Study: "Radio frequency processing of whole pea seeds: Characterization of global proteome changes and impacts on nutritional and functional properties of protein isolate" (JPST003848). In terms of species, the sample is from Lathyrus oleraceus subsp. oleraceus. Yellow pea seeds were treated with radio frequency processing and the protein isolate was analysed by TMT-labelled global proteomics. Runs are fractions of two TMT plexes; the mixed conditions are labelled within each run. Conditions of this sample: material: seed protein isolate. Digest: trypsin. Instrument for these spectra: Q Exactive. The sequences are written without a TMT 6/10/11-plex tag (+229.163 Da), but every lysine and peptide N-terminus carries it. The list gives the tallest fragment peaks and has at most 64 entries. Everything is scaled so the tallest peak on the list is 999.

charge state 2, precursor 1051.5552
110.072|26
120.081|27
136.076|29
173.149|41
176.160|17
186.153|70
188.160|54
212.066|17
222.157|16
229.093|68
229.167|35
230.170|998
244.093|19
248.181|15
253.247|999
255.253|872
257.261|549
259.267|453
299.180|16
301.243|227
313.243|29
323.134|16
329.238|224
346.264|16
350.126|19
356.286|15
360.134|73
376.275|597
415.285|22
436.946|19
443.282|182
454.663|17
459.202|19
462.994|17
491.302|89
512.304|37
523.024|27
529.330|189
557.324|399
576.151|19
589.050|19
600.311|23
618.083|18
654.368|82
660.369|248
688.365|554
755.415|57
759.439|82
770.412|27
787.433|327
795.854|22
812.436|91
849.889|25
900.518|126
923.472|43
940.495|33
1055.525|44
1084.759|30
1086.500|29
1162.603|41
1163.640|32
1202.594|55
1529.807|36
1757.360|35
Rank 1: VNNMVLFDQGTYDK 99%
Modified residues: only the fixed ones | Molecular formula: C88[13C]8H150N20[15N]2O28S | Theoretical neutral mass: 2101.0920 Da | Mass error: +1.8 ppm | Explained intensity: 57% | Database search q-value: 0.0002 | Observed mass: 2101.096 Da | Stretches of unproven order: none
Annotated peaks:
110.072|26 "none"
120.081|27 "imm. F"
136.076|29 "imm. Y"
173.149|41 "none"
176.160|17 "none"
186.153|70 "none"
188.160|54 "none"
212.066|17 "none"
222.157|16 "none"
229.093|68 "internal NN"
229.167|35 "none"
230.170|998 "tag ion"
244.093|19 "internal DQ"
248.181|15 "none"
253.247|999 "none"
255.253|872 "none"
257.261|549 "none"
259.267|453 "none"
299.180|16 "none"
301.243|227 "a1"
313.243|29 "none"
323.134|16 "none"
329.238|224 "b1"
346.264|16 "none"
350.126|19 "none"
356.286|15 "none"
360.134|73 "internal NNM"
376.275|597 "y1"
415.285|22 "a2"
436.946|19 "none"
443.282|182 "b2"
454.663|17 "none"
459.202|19 "internal NNMV"
462.994|17 "none"
491.302|89 "y2"
512.304|37 "none"
523.024|27 "none"
529.330|189 "a3"
557.324|399 "b3"
576.151|19 "none"
589.050|19 "none"
600.311|23 "none"
618.083|18 "none"
654.368|82 "y3"
660.369|248 "a4"
688.365|554 "b4"
755.415|57 "y4"
759.439|82 "a5"
770.412|27 "b5-NH3"
787.433|327 "b5"
795.854|22 "none"
812.436|91 "y5"
849.889|25 "none"
900.518|126 "b6"
923.472|43 "y6-NH3"
940.495|33 "y6"
1055.525|44 "y7"
1084.759|30 "none"
1086.500|29 "none"
1162.603|41 "b8"
1163.640|32 "none"
1202.594|55 "y8"
1529.807|36 "none"
1757.360|35 "none"